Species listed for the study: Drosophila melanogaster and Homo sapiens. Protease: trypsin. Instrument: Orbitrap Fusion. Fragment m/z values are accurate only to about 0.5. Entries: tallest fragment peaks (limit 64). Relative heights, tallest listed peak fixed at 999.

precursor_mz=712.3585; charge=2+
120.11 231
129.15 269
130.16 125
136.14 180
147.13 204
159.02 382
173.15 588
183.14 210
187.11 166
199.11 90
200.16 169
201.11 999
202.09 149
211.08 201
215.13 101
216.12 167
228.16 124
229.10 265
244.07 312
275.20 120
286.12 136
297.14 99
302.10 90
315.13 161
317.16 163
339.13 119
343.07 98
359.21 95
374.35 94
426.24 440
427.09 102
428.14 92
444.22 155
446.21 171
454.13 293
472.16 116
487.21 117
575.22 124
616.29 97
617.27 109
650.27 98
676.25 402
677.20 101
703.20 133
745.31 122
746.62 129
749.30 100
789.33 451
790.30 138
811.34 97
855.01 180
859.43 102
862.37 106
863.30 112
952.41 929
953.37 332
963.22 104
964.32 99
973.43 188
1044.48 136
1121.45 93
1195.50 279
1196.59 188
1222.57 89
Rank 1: EVGWYLTEEGLK
Reliability: confident, 99%
Elemental formula: C66H98N14O21 | Calculated mass: 1422.7031 Da | Explained intensity: 52% | Cleavages seen: 9 of 11 | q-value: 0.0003 | Taxon: Drosophila melanogaster | Precursor neutral mass: 1422.702 Da | Stretches of unproven order: E1-V2, G10-L11
Peak identities: 136.14 -> imm Y, 147.13 -> y1, 159.02 -> imm W, 201.11 -> a2, 211.08 -> b2-18, 229.10 -> b2, 286.12 -> b3, 317.16 -> y3, 444.22 -> a4, 446.21 -> y4, 454.13 -> b4-18, 472.16 -> b4, 575.22 -> y5, 617.27 -> b5-18, 676.25 -> y6, 677.20 -> y6 isotope, 703.20 -> precursor-18^2, 789.33 -> y7, 790.30 -> y7 isotope, 952.41 -> y8, 953.37 -> y8 isotope, 1121.45 -> y9-17, 1195.50 -> y10, 1196.59 -> y10 isotope